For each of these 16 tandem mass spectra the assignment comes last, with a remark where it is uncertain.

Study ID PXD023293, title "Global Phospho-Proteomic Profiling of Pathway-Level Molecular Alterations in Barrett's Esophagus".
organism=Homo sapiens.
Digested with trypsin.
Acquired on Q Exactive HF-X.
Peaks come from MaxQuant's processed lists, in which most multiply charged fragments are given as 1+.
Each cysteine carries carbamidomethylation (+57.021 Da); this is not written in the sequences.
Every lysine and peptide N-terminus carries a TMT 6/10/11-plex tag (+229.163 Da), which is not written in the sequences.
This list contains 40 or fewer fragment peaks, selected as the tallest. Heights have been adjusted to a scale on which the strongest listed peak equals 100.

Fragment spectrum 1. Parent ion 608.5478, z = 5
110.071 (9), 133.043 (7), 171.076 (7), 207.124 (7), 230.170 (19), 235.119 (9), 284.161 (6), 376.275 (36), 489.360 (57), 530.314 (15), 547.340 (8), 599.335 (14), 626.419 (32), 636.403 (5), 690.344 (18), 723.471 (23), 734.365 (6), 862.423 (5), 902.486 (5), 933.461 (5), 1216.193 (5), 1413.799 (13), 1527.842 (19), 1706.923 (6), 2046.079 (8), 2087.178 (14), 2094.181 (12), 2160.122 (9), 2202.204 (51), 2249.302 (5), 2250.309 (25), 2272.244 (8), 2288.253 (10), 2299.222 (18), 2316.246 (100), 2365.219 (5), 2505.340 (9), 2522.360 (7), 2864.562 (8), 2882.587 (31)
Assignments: 2316.246 = b14, 489.360 = y2, 2202.204 = b13, 376.275 = y1, 626.419 = y3, 2250.309 = y13, 723.471 = y4, 230.170 = tag ion, 2299.222 = b14-NH3, 690.344 = b4, 530.314 = b3, 2087.178 = b12, 599.335 = y11+++, 2288.253 = a14, 110.071 = imm H, 235.119 = int. PH, 133.043 = imm C(cam), 207.124 = int. PH-CO
Sequence: ATQCVPKEEIKDDNPHLK
Assignment confidence: confident
Lower-ranked matches: none close
Formula: C122[13C]16H228N30[15N]4O39S

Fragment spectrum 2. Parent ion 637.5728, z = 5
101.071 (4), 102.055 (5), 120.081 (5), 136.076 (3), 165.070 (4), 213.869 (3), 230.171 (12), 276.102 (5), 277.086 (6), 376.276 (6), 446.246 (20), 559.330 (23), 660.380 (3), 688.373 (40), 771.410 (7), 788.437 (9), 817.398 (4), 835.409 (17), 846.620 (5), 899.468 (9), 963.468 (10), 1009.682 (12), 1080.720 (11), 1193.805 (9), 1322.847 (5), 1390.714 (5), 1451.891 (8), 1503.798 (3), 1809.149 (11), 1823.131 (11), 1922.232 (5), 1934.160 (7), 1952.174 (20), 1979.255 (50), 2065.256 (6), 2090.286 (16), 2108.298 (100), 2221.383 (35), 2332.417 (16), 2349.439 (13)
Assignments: 2108.298 = y12, 1979.255 = y11, 688.373 = b4, 2221.383 = y13, 559.330 = b3, 446.246 = b2, 835.409 = b5, 2090.286 = y12-H2O, 2332.417 = y14-NH3, 2349.439 = y14, 230.171 = tag ion, 1009.682 = y4, 1080.720 = y5, 1809.149 = y9, 963.468 = b6, 1193.805 = y6, 899.468 = b6-CH4SO, 1451.891 = y8, 771.410 = b5-CH4SO, 376.276 = y1, 277.086 = int. EM[+15.9949], 846.620 = y3, 102.055 = imm E, 1322.847 = y7, 276.102 = int. M[+15.9949]Q, 1922.232 = y10, 101.071 = imm Q, 817.398 = b5-H2O, 660.380 = a4, 136.076 = imm Y
Sequence: TDLEM[+15.9949]QIEGLKEELAYLKK
Assignment confidence: confident
Lower-ranked matches: none close
Formula: C132[13C]16H247N27[15N]4O42S

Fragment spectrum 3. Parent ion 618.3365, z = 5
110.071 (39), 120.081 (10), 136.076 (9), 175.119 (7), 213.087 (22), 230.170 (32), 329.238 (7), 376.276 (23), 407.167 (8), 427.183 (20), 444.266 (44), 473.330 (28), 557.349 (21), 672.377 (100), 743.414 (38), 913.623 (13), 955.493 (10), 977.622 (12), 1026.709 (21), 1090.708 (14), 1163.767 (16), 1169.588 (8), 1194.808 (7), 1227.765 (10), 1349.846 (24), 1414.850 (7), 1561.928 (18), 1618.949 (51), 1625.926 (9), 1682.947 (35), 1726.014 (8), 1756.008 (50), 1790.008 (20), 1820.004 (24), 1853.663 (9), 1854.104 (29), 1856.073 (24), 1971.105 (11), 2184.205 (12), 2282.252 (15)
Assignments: 672.377 = b4, 1618.949 = y10-CH4SO, 1756.008 = y11-CH4SO, 444.266 = b2, 110.071 = imm H, 743.414 = b5, 1682.947 = y10, 230.170 = tag ion, 473.330 = y2, 1349.846 = y7-CH4SO, 1820.004 = y11, 376.276 = y1, 213.087 = int. PD, 1026.709 = y5-CH4SO, 557.349 = b3, 427.183 = int. PDVD, 1561.928 = y9-CH4SO, 1163.767 = y6-CH4SO, 1090.708 = y5, 913.623 = y4-CH4SO, 977.622 = y4, 2184.205 = y15-CH4SO, 955.493 = b7, 1227.765 = y6, 1625.926 = y9, 1169.588 = b9, 407.167 = int. HGPD, 329.238 = b1
Sequence: VDIDAPDVDVHGPDWHLKM[+15.9949]PK
Assignment confidence: confident
Lower-ranked matches: none close
Formula: C131[13C]12H222N31[15N]3O39S

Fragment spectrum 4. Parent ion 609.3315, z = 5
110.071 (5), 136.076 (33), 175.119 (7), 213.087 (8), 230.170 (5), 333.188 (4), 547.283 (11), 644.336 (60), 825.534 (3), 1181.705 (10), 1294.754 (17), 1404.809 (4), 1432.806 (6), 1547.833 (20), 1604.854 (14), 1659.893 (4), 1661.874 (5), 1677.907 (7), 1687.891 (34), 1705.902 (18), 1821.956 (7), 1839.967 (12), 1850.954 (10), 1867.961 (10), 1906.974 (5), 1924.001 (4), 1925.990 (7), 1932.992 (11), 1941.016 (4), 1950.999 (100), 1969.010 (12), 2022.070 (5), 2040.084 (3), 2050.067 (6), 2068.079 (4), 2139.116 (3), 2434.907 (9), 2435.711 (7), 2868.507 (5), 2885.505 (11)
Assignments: 136.076 = imm Y, 175.119 = y1, 2868.507 = b18, 110.071 = imm H, 230.170 = tag ion, 1941.016 = y12-H2O
Sequence: AVIHYRDDETMYVESKKDR
Assignment confidence: tentative
Lower-ranked matches: none close

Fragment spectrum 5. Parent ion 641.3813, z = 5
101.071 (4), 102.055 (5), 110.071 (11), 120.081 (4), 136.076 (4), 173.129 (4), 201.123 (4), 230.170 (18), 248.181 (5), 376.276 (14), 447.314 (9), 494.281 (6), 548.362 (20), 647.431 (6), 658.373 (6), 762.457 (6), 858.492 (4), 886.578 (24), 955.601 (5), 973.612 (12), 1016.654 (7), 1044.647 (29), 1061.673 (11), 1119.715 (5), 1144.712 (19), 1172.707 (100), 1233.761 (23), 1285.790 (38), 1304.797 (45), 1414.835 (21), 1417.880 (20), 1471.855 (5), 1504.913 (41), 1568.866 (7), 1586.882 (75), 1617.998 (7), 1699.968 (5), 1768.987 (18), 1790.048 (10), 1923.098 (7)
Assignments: 886.578 = b4, 548.362 = y3, 230.170 = tag ion, 376.276 = y1, 447.314 = y2, 762.457 = y5, 647.431 = y4, 102.055 = imm E, 1119.715 = y6, 101.071 = imm Q
Sequence: AKLDGVQLEGDLSLADKDVTAK
Assignment confidence: fairly confident
Lower-ranked matches: none close
Formula: C130[13C]16H248N30[15N]4O44

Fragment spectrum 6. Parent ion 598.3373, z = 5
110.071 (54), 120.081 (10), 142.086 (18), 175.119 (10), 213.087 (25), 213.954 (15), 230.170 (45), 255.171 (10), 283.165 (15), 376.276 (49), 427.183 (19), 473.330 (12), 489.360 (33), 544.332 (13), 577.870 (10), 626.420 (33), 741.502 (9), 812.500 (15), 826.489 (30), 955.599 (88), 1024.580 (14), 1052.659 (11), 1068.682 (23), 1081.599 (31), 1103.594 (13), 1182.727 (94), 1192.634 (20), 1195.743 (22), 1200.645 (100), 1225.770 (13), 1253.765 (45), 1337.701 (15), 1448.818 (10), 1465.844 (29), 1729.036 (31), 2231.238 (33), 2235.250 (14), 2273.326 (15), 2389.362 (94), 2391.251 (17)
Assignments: 1182.727 = b7, 955.599 = b5, 110.071 = imm H, 376.276 = y1, 230.170 = tag ion, 1253.765 = b8, 489.360 = y2, 626.420 = y3, 1081.599 = y7, 1465.844 = b10, 213.087 = int. PD, 1068.682 = b6, 1192.634 = y8-NH3, 427.183 = int. PDVD, 812.500 = y4, 1024.580 = y6, 1225.770 = a8, 1448.818 = b10-NH3, 741.502 = b3
Sequence: GPKVDINAPDVDVQGPDWHLK
Assignment confidence: confident
Lower-ranked matches: none close
Formula: C127[13C]12H218N31[15N]3O38

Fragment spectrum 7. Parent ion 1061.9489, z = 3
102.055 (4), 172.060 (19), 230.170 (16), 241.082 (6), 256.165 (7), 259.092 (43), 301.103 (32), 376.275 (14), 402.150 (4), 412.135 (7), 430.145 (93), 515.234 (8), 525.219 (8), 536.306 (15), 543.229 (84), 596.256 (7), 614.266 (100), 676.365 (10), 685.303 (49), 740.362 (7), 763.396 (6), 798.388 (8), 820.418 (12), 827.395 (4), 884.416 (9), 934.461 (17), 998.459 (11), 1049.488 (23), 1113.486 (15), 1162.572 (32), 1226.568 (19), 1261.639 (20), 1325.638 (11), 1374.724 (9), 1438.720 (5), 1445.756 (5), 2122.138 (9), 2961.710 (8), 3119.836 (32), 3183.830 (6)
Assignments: 230.170 = tag ion, 376.275 = y1, 3183.830 = precursor, 102.055 = imm E
Sequence: ADLEM[+15.9949]QIESLKEELAYLKK
Assignment confidence: tentative
Lower-ranked matches: none close

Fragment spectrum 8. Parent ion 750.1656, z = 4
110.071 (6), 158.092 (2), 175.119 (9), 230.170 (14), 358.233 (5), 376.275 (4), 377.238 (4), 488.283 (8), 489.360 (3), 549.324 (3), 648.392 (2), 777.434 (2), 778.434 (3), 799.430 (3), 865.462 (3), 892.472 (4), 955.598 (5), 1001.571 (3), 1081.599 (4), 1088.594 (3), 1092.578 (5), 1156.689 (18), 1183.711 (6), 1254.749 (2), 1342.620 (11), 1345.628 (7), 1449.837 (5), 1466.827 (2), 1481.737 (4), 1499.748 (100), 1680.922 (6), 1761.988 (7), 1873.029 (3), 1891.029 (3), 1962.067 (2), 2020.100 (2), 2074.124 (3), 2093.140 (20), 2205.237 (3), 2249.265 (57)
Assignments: 230.170 = tag ion, 1761.988 = b13-H2O, 1680.922 = b12, 1183.711 = b7, 110.071 = imm H, 955.598 = b5, 1081.599 = y7, 376.275 = y1, 489.360 = y2, 1254.749 = b8, 1466.827 = b10
Sequence: GPKVDIDAPDVDVHGPDWHLK
Assignment confidence: fairly confident
Lower-ranked matches: none close
Formula: C128[13C]12H216N31[15N]3O38

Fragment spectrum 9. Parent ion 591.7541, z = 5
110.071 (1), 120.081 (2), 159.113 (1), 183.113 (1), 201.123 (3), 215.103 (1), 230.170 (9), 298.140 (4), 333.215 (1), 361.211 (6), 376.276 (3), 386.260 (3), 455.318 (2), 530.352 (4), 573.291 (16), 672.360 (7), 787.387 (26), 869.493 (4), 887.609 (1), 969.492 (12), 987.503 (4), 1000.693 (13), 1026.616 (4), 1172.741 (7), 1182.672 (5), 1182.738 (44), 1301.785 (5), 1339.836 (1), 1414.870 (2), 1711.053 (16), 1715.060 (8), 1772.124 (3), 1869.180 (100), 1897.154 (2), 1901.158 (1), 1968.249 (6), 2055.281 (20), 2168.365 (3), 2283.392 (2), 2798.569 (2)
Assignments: 1869.180 = y11, 1182.738 = y16-H2O++, 787.387 = b5, 2055.281 = y13, 573.291 = b3, 1000.693 = y5, 969.492 = b7-H2O, 230.170 = tag ion, 1172.741 = y7, 672.360 = b4, 1968.249 = y12, 361.211 = b1, 1301.785 = y8, 869.493 = int. PKIEGD, 987.503 = b7, 530.352 = y3, 201.123 = int. IS, 2168.365 = y14, 1772.124 = y10, 376.276 = y1, 455.318 = y2-H2O, 2283.392 = y15, 1414.870 = y9, 183.113 = int. IS-H2O, 333.215 = a1, 215.103 = int. DV, 887.609 = y4
Sequence: MPDVDISVPKIEGDLKGPK
Assignment confidence: confident
Lower-ranked matches: none close
Formula: C122[13C]16H232N26[15N]4O37S

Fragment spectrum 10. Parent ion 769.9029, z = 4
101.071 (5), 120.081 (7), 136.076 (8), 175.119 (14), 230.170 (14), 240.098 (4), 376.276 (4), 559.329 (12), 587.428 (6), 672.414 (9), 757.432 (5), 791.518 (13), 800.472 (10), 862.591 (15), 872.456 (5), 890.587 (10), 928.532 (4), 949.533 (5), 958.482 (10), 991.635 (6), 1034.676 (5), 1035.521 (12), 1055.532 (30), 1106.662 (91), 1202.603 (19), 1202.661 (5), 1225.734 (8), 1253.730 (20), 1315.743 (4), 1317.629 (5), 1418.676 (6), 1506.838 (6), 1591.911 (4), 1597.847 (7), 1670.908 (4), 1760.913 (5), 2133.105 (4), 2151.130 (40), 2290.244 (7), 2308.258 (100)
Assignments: 230.170 = tag ion, 175.119 = y1, 1035.521 = y9, 559.329 = b3, 800.472 = b5, 672.414 = b4, 136.076 = imm Y, 101.071 = imm Q, 757.432 = y7, 872.456 = y8, 928.532 = b6
Sequence: VTELQQQPLCTSVNTIYDNAVQGLR
Assignment confidence: fairly confident
Lower-ranked matches: none close
Formula: C129[13C]4H219N36[15N]O44S

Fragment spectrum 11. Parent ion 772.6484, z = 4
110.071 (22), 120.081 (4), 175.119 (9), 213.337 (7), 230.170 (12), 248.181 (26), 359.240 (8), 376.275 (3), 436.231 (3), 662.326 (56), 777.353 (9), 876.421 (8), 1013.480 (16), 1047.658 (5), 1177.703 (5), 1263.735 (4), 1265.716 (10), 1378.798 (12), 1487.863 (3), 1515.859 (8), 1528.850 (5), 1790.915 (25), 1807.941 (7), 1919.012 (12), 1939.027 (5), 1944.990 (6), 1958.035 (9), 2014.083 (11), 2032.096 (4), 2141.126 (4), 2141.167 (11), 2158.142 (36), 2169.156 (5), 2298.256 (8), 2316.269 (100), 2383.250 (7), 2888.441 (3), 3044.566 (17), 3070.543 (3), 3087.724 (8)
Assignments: 662.326 = y5, 110.071 = imm H, 1013.480 = y8, 230.170 = tag ion, 777.353 = y6, 175.119 = y1, 876.421 = y7, 1944.990 = b13-NH3, 120.081 = imm F, 436.231 = y3
Sequence: GTFSQLSELHCDKLHVDPENFR
Assignment confidence: fairly confident
Lower-ranked matches: none close
Formula: C130[13C]8H213N35[15N]2O41S

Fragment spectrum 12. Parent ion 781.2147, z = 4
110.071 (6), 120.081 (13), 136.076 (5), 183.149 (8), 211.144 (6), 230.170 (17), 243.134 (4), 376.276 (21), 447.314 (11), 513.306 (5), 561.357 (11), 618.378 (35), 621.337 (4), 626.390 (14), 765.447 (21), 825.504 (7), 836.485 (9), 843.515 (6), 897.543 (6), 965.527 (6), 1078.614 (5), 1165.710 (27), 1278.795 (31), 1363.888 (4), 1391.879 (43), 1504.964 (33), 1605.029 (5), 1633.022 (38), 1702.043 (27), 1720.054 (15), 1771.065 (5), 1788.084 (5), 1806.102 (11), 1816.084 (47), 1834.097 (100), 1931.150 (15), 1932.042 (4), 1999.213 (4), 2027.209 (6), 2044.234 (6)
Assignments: 1834.097 = b12, 1816.084 = b12-H2O, 1391.879 = b8, 1633.022 = b10, 618.378 = y4, 1504.964 = b9, 1278.795 = b7, 1702.043 = b11-H2O, 1165.710 = b6, 376.276 = y1, 765.447 = y5, 230.170 = tag ion, 1720.054 = b11, 1931.150 = b13, 120.081 = imm F, 561.357 = y3, 447.314 = y2, 1806.102 = a12, 836.485 = y6, 183.149 = int. PL-CO, 110.071 = imm H, 211.144 = int. PL, 965.527 = y7, 2044.234 = b14, 2027.209 = b14-NH3, 1605.029 = a10, 1078.614 = y8, 1363.888 = a8, 243.134 = int. LE
Sequence: VQHVKDIILQSNPLLEAFGNAK
Assignment confidence: confident
Lower-ranked matches: none close
Formula: C134[13C]12H240N33[15N]3O38

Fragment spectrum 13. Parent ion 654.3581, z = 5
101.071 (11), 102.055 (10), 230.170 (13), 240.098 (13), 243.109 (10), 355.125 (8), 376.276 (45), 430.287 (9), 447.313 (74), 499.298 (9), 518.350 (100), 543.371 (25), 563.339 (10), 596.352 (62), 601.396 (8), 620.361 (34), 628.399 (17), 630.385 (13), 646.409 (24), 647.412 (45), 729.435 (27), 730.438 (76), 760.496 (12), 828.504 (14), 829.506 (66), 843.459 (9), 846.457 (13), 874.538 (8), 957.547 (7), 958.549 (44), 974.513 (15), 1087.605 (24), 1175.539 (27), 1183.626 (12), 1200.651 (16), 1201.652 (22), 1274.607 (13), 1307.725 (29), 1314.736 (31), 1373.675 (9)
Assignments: 596.352 = y6, 620.361 = b4, 1087.605 = b8, 974.513 = b7, 230.170 = tag ion, 846.457 = b6, 101.071 = imm Q, 102.055 = imm E, 563.339 = b3, 499.298 = y5
Sequence: GYLGPEQLPDCLKGCDVVVIPAGVPR
Assignment confidence: fairly confident
Lower-ranked matches: none close
Formula: C140[13C]8H241N35[15N]2O41S2

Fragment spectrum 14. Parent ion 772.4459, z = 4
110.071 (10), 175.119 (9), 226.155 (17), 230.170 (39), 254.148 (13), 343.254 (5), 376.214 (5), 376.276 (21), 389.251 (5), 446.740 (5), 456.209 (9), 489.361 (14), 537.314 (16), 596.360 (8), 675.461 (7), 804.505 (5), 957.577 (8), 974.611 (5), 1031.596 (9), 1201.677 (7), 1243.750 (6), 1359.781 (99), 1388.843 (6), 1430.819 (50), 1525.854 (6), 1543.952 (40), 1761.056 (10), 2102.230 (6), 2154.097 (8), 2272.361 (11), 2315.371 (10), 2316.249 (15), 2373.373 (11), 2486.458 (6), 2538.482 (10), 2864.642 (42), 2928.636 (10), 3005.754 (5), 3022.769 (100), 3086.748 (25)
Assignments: 230.170 = tag ion, 3086.748 = precursor, 537.314 = y5, 2373.373 = b16-CH4SO, 2538.482 = y19, 175.119 = y1, 957.577 = b5-CH4SO, 2102.230 = b13-CH4SO, 2486.458 = b17-CH4SO
Sequence: AM[+15.9949]TKDNNLLGKFELTGIPPAPR
Assignment confidence: tentative
Lower-ranked matches: none close

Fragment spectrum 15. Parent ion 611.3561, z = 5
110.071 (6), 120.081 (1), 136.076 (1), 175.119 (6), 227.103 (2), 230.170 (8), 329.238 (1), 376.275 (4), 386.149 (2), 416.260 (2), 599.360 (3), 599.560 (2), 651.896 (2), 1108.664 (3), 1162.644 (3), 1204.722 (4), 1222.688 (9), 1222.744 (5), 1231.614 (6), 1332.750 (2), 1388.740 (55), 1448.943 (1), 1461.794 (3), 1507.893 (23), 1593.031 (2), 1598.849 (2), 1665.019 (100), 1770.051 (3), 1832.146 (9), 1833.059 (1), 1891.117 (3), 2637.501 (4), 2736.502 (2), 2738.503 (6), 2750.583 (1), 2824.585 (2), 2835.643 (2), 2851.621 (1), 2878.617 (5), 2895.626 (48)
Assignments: 1665.019 = b8, 1388.740 = y9, 230.170 = tag ion, 175.119 = y1, 2878.617 = b16, 2637.501 = b14, 1162.644 = y7, 1891.117 = b10, 227.103 = int. PE, 416.260 = y3, 2750.583 = b15, 136.076 = imm Y, 1448.943 = b6
Sequence: EVIKYKTDPEMEKELQR
Assignment confidence: fairly confident
Lower-ranked matches: none close
Formula: C125[13C]16H234N28[15N]4O39S

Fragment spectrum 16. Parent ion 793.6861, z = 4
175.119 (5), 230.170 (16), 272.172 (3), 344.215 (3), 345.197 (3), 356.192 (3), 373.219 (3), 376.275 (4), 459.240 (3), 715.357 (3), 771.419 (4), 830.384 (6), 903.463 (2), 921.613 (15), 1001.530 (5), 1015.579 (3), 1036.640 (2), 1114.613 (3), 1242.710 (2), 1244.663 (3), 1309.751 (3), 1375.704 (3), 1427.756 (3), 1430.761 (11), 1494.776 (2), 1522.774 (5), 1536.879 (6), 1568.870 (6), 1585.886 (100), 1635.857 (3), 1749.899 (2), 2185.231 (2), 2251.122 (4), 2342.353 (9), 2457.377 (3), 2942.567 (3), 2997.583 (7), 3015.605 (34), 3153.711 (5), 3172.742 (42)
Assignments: 230.170 = tag ion, 921.613 = y4, 2342.353 = y15, 830.384 = b5, 1536.879 = y10, 1522.774 = b9, 376.275 = y1, 2251.122 = b16, 1375.704 = b8, 344.215 = b1, 715.357 = b4, 1309.751 = y7, 1635.857 = b10, 2457.377 = y16, 1244.663 = b7, 1494.776 = a9, 1036.640 = y5, 1749.899 = b12
Sequence: NQQDDGKMFIGGLSWDTSKK
Assignment confidence: confident
Lower-ranked matches: none close
Formula: C129[13C]16H231N31[15N]4O41S